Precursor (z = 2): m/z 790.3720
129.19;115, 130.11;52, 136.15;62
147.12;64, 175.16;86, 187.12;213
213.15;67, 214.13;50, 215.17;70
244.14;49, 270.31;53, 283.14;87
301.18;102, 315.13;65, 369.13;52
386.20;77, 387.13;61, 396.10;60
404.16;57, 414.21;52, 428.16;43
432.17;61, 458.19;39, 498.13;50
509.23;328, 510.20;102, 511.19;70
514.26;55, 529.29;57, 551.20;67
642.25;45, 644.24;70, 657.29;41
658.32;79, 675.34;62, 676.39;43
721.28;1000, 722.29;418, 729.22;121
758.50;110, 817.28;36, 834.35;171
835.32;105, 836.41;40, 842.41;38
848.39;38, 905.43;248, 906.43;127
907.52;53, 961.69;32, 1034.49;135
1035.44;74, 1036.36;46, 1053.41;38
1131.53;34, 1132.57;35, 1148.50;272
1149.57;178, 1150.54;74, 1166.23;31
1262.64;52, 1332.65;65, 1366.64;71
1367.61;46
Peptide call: SGSSLNEAIPDGYNR (confidence 0.99)
Modifications: none
Calculated monoisotopic mass: 1578.7274 Da
Precursor error: +1.3 ppm
Explained intensity: 64%
Bond coverage: 7 of 14
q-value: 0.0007
Precursor neutral mass: 1578.729 Da
Fragment assignments: 136.15 = immonium Y; 175.16 = y1; 301.18 = b4-H2O; 404.16 = a5; 414.21 = b5-H2O; 432.17 = b5; 509.23 = y4; 510.20 = y4 M+1; 529.29 = b6-NH3; 657.29 = b7-H2O; 658.32 = b7-NH3; 675.34 = b7; 721.28 = y6; 722.29 = y6 M+1; 729.22 = b8-NH3; 817.28 = y7-NH3; 834.35 = y7; 835.32 = y7 M+1; 842.41 = b9-NH3; 905.43 = y8; 906.43 = y8 M+1; 1034.49 = y9; 1035.44 = y9 M+1; 1053.41 = b11-H2O; 1131.53 = y10-NH3; 1148.50 = y10; 1149.57 = y10 M+1

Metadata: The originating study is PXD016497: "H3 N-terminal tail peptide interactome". Species sampled: Xenopus laevis. Experimental condition: material: egg extract; extract: biotinylated H3.3 N-terminal tail peptide pull-down, streptavidin beads. Enzyme: trypsin. MS/MS on Orbitrap Fusion, fragmentation by HCD. Fragment tolerance: 0.5 m/z.